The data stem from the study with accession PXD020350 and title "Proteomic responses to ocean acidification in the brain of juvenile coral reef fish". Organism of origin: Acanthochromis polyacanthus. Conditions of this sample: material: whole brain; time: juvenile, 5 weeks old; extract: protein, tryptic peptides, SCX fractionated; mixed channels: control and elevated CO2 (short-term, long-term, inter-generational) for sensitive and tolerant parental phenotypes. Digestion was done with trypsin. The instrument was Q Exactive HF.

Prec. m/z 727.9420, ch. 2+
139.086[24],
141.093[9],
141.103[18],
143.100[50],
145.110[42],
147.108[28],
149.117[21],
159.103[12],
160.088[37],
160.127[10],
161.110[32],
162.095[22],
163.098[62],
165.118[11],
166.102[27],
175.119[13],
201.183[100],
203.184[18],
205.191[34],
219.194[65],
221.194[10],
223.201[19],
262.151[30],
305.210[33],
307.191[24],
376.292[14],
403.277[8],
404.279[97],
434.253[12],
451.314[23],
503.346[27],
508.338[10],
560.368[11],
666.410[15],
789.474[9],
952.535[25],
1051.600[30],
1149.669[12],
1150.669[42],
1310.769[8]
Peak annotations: {"y1": 451.314, "y2": 508.338, "y4": 666.410, "y7": 952.535, "y8": 1051.600, "b1": 404.279, "b2": 503.346, "b3": 560.368, "b5": 789.474, "tag ion": 305.210}
Candidate: [iTRAQ8plex]-VVGTQGTGK[iTRAQ8plex]
Confidence: almost certain, 99%
Mods: an iTRAQ 8-plex tag on the N-terminus and an iTRAQ 8-plex tag on K9
Molecular formula: C49[13C]14H111N17[15N]2O19
Calculated monoisotopic mass: 1453.8714 Da
Precursor error: -1.3 ppm
Matched intensity: 26%
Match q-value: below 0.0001
Protein's organism: Acanthochromis polyacanthus